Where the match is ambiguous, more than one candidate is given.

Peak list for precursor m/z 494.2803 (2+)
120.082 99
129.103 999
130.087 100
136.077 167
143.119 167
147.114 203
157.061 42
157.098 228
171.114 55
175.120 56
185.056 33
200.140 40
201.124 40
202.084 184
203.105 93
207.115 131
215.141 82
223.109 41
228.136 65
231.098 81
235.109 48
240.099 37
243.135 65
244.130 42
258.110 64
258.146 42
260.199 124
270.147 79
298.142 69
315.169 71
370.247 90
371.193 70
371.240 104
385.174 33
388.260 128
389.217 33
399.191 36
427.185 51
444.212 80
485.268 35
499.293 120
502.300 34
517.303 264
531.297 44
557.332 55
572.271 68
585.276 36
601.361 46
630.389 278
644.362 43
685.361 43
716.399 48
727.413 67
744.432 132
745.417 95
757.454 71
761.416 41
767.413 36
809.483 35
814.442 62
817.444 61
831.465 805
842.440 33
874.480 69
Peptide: GVSNLEQLK
Assignment confidence: 99%
Mods: none | Calculated mass: 986.5397 Da | Precursor mass error: +6.5 ppm | Matched intensity: 64% | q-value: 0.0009 | Neutral mass: 986.546 Da
What each peak is: [(129.103, "a(2)"), (831.465, "y(7)"), (630.389, "y(5)"), (517.303, "y(4)"), (157.098, "b(2)"), (147.114, "y(1)"), (202.084, "int SN"), (744.432, "y(6)"), (388.260, "y(3)"), (260.199, "y(2)"), (499.293, "y(4)-H2O"), (130.087, "y(1)-NH3"), (370.247, "y(3)-H2O"), (215.141, "int LE-CO"), (444.212, "int SNLE"), (315.169, "int SNL"), (371.193, "int LEQ"), (228.136, "int NL"), (243.135, "int LE"), (258.110, "int EQ"), (814.442, "y(7)-NH3"), (244.130, "b(3)"), (200.140, "int NL-CO"), (240.099, "int EQ-H2O")]

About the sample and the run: Proteins were digested with trypsin. Fragment spectra were generated by HCD and measured on Orbitrap Fusion Lumos.